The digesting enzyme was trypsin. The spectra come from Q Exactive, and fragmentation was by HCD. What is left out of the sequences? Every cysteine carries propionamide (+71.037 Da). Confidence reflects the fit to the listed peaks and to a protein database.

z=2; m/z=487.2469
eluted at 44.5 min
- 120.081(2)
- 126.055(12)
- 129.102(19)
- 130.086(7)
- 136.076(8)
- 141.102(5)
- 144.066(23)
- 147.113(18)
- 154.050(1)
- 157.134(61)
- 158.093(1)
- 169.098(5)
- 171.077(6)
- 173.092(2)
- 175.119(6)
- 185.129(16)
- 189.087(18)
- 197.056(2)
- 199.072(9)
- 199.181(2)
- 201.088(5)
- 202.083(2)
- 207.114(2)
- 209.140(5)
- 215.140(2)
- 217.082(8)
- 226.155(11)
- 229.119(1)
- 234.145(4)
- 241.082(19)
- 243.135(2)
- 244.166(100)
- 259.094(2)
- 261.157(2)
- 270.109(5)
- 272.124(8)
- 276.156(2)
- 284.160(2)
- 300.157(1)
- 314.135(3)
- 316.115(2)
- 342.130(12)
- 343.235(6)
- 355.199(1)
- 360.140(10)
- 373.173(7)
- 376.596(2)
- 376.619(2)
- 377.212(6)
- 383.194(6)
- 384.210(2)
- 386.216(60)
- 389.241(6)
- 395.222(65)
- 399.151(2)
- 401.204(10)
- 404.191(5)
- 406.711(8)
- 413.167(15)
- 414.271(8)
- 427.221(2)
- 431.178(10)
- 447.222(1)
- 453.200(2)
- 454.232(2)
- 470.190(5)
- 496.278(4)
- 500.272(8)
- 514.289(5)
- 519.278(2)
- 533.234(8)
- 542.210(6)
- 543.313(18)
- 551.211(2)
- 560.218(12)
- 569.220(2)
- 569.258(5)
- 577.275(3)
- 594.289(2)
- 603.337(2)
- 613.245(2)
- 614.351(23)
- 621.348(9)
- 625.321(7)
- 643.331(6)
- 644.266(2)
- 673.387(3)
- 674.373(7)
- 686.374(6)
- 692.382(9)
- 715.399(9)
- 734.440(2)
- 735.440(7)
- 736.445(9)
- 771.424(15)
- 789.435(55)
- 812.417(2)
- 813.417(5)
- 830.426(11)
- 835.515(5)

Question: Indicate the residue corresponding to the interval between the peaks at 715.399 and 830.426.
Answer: Spacing 115.027 -> aspartate (D), residue mass 115.027.

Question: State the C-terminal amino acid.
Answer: Lysine, written K.

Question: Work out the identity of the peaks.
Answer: y1-H2O = 129.102, y1-NH3 = 130.086, b1 = 144.066, y1 = 147.113, y2-H2O = 226.155, b2-H2O = 241.082, y2 = 244.166, b2 = 259.094, internal-AEA = 272.124, internal-EAV = 300.157, b3-H2O = 342.130, y3 = 343.235, b3 = 360.140, internal-TAEA = 373.173, y8-H2O++ = 406.711, b4-H2O = 413.167, y4 = 414.271, b4 = 431.178, b5-H2O = 542.210, y5 = 543.313, b5 = 560.218, b6-H2O = 613.245, y6 = 614.351, y7 = 715.399, y8-H2O = 812.417, y8 = 830.426

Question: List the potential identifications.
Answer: [Acetyl]-TDTAEAVPK (very strong)

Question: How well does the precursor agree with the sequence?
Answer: The calculated m/z equals 487.2455; accordingly, the error equals +2.9 ppm.

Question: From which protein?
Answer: RNA guanine-N7 methyltransferase activating subunit (RAMAC, Q9BTL3), residues 2 to 10.

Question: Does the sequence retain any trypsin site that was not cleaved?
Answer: Count: 0.

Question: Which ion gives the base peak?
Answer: The ion at m/z 244.166 is y2, corresponding to the last 2 residues (PK), charge 1+.